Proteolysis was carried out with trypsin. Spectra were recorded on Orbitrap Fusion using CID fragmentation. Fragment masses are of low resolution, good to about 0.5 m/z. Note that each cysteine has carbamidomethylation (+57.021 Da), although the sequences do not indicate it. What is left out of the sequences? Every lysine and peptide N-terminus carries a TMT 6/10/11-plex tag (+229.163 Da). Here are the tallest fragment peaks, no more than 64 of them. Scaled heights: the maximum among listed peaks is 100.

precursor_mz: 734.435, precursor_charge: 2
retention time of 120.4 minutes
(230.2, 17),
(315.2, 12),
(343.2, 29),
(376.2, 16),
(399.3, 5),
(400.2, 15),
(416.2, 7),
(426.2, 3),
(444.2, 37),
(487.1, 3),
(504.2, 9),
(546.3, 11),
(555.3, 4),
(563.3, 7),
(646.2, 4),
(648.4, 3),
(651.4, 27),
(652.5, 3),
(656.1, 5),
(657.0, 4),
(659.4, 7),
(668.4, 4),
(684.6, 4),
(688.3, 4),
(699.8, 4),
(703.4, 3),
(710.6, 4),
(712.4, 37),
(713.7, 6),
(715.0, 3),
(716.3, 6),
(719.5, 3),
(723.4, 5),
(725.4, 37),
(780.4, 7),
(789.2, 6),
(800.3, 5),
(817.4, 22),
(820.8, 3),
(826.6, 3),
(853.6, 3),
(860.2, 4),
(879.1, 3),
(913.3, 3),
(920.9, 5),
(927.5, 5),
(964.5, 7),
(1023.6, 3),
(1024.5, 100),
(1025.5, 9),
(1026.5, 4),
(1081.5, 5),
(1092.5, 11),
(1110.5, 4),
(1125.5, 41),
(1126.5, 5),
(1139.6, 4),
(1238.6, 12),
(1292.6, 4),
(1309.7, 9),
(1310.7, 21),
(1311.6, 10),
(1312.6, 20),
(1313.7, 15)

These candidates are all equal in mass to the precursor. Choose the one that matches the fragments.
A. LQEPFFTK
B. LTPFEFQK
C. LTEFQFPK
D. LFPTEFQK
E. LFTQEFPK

B

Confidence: secure, 99%
Fragment annotation: 376.2 (y1), 504.2 (y2), 651.4 (y3), 780.4 (y4), 927.5 (y5), 1024.5 (y6), 1125.5 (y7), 563.3 (y7++), 343.2 (b1), 444.2 (b2), 688.3 (b4), 817.4 (b5), 964.5 (b6), 1092.5 (b7), 487.1 (y2-NH3), 426.2 (b2-H2O), 315.2 (a1), 416.2 (a2), 725.4 (p-H2O++), 652.5 (y3 13C), 1025.5 (y6 13C), 1126.5 (y7 13C)